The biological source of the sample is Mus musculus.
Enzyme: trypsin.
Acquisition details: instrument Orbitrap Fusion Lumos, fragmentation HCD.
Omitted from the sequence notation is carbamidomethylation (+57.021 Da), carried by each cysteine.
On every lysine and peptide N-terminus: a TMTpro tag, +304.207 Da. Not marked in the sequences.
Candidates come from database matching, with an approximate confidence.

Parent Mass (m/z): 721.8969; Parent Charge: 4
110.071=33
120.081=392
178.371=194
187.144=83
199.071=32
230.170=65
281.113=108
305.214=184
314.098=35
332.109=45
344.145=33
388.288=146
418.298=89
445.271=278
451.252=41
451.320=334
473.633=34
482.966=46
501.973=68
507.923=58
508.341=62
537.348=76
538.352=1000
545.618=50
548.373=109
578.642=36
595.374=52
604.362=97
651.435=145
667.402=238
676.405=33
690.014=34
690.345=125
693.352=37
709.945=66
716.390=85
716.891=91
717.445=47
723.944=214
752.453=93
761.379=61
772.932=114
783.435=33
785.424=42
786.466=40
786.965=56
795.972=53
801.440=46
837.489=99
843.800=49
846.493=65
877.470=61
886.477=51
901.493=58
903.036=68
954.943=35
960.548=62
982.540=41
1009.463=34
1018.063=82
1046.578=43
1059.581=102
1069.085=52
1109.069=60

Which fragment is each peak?
ion	m/z
y1	451.320
y2	538.352
y3	651.435
y6	982.540
b1	418.298
b3	604.362
b4	717.445
b7++	716.390
b8++	772.932
b9++	801.440
b5-H3PO4	786.466
b6-H3PO4	901.493
b7-H3PO4++	667.402
b8-H3PO4++	723.944
b9-H3PO4++	752.453
b10-H3PO4++	795.972
b11-H3PO4++	846.493
b11-H2O++	886.477
b12-H3PO4++	903.036
b13-H3PO4++	960.548
b14-H3PO4++	1018.063
b15-NH3++	1109.069
DDT-H2O internal	314.098
DDT internal	332.109
IDD internal	344.145
tag ion	305.214
b7++ M+1	716.891

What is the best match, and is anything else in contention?
LGELS(+79.97)DKIGSTIDDTISK
Confidence in the match: 0.99

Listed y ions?
y1, y2, y3 and y6.